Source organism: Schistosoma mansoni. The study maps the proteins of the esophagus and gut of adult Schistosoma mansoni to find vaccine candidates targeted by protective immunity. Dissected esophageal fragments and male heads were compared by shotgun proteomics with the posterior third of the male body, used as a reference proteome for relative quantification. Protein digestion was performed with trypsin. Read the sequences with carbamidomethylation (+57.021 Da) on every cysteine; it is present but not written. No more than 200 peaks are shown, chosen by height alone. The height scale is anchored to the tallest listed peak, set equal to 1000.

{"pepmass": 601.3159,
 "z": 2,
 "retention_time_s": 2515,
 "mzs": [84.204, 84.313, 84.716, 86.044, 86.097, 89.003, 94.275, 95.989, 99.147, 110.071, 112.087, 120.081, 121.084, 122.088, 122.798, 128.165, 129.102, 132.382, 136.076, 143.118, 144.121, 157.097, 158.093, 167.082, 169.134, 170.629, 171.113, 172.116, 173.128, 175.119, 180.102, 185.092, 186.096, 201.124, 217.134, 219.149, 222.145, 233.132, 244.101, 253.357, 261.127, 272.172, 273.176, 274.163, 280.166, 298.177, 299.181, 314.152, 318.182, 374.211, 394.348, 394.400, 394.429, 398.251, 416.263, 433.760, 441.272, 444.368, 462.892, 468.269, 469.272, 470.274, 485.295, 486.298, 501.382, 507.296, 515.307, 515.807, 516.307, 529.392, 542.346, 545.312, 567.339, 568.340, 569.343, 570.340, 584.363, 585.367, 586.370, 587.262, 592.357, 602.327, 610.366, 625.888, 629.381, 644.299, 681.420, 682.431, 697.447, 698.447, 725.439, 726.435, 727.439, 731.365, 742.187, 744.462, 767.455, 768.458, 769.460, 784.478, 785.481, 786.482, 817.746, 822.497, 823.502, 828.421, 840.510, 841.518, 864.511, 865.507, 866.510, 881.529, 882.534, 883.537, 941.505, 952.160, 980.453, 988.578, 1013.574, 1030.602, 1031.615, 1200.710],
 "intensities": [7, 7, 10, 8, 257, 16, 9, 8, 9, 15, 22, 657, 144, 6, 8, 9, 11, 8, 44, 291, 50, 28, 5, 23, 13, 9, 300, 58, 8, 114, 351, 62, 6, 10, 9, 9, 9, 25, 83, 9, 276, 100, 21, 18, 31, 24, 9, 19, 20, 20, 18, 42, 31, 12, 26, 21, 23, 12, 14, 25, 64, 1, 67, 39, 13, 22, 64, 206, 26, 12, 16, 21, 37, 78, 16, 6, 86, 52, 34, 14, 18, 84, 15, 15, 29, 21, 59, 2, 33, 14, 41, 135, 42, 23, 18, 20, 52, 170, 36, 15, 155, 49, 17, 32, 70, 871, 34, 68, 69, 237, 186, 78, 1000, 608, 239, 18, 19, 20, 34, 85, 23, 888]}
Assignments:
- y1 +R, 175.119
- y3 +QL, 416.263
- y6 +EGE, 731.365
- y7 +P, 828.421
- y8 +I, 941.505
- b2 +IM(ox), 261.127
- b3 +I, 374.211
- y1-NH3, 158.093
- y3-H2O, 398.251
- a2, 233.132
- immonium L/I, 86.097
- immonium R-NH3, 112.087
Candidates, best first:
1. IM(ox)IPEGEQLR (0.99)
PTMs: oxidation on M2
Precursor error: -0.0 ppm
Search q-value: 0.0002
Precursor neutral mass: 1200.617 Da
Order not fixed by the main ion series: I1-M2, E5-E7, Q8-L9